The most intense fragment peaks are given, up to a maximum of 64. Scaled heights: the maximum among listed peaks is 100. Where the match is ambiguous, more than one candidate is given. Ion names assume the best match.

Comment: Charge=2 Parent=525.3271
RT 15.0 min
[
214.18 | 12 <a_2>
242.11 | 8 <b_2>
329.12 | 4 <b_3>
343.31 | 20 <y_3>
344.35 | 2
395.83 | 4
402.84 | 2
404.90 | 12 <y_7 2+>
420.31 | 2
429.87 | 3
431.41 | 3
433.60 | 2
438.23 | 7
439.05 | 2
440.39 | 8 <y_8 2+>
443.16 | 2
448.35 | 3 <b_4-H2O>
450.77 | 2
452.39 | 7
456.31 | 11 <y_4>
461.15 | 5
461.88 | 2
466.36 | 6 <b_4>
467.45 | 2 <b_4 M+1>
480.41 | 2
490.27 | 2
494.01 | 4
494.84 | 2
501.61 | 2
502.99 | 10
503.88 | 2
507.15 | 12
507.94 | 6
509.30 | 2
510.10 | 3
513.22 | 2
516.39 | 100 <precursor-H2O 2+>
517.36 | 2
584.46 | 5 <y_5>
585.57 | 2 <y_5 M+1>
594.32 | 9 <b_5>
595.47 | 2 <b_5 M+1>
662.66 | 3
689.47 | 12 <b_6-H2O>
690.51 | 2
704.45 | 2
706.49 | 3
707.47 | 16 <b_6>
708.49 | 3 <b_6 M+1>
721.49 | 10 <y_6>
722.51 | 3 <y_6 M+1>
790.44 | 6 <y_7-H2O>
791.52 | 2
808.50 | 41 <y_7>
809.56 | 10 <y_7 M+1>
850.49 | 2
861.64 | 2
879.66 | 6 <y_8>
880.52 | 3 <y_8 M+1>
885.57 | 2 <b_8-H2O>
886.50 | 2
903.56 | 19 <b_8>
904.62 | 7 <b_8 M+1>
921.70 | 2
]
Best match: [Carbamidomethyl]-LASHKLPVK, 0.85
PTMs: carbamidomethylation on the N-terminus
Molecular formula: C48H84N14O12
Error: +0.3 ppm
Cleavages seen: 7 of 8
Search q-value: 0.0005
Measured neutral mass: 1048.640 Da

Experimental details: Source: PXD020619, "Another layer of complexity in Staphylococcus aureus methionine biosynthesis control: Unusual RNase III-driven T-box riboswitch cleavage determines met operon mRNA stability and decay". organism=Staphylococcus aureus subsp. aureus str. Newman. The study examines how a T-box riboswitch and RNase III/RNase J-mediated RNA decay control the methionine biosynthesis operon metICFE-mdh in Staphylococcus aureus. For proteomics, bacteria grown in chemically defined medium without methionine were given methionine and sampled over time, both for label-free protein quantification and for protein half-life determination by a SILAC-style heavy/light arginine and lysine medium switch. The sample: strain: Newman; material: cells; medium: chemically defined medium without methionine; treatment: methionine addition after methionine deprivation; dose: 10 mM methionine; time: 60 min after methionine addition; method: Orbitrap Elite, label-free. Digestion: trypsin. Peptide fragmentation: CID. Low-resolution MS/MS; allow 0.5 m/z on fragment masses.